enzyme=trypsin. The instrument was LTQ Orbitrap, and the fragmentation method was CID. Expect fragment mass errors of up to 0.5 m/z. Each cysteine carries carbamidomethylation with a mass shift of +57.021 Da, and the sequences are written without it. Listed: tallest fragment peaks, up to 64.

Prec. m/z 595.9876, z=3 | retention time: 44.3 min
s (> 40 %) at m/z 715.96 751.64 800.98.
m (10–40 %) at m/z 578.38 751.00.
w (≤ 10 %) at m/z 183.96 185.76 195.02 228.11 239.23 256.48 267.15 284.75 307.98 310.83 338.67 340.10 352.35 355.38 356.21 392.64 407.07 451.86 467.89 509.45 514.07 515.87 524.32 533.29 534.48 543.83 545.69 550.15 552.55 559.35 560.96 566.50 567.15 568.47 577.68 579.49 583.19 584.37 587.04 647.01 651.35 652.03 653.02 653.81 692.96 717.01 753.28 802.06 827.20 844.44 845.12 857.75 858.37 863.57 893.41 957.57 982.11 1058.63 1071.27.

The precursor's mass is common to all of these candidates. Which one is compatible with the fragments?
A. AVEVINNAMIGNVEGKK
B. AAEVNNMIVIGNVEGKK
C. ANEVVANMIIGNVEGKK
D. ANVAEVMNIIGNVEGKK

Answer: D (ANVAEVMNIIGNVEGKK). The matched b and y ions number 2 for A, 3 for B, 6 for C and 12 for D.

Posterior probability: 0.99
Assignments: 185.76 [b2], 284.75 [b3], 584.37 [b6], 651.35 [y12 2+], 715.96 [y13 2+], 751.64 [y14 2+], 800.98 [y15 2+], 827.20 [y8-NH3], 857.75 [y16 2+], 1071.27 [y10]